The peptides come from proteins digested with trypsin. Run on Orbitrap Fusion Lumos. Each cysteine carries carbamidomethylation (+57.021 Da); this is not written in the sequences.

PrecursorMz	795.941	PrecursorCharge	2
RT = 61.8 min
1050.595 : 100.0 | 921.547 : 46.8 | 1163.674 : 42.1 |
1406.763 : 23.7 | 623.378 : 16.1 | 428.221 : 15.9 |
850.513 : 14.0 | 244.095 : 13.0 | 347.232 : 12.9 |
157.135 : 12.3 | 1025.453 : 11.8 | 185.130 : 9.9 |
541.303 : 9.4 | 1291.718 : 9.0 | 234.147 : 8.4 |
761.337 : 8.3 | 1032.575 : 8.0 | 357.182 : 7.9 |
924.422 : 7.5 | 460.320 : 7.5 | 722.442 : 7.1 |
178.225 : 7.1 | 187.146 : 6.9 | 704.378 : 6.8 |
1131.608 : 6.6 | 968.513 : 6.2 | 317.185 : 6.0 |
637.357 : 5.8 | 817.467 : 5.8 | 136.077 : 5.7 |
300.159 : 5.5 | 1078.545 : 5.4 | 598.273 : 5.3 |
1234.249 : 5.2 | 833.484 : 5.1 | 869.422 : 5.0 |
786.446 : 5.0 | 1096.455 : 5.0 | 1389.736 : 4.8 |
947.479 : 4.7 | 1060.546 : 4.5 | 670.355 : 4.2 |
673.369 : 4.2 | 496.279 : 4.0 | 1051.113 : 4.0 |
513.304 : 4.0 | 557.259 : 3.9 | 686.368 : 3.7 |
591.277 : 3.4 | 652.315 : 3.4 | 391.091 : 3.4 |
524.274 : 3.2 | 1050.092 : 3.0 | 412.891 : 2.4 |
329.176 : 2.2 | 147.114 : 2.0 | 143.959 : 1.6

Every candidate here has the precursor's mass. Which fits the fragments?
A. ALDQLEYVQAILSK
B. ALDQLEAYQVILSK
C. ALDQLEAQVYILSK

C fits best.

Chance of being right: 99%
Marked peaks: 147.114 is y1+; 234.147 is y2+; 347.232 is y3+; 460.320 is y4+; 623.378 is y5+; 722.442 is y6+; 850.513 is y7+; 921.547 is y8+; 1050.595 is y9+; 1163.674 is y10+; 1291.718 is y11+; 1406.763 is y12+; 185.130 is b2+; 300.159 is b3+; 428.221 is b4+; 541.303 is b5+; 670.355 is b6+; 968.513 is b9+; 833.484 is y7-NH3+; 1032.575 is y9-H2O+; 637.357 is y11-H2O++; 1389.736 is y12-NH3+; 524.274 is b5-NH3+; 157.135 is a2+; 513.304 is a5+; 244.095 is internal DQ; 357.182 is internal LDQ; 136.077 is imm Y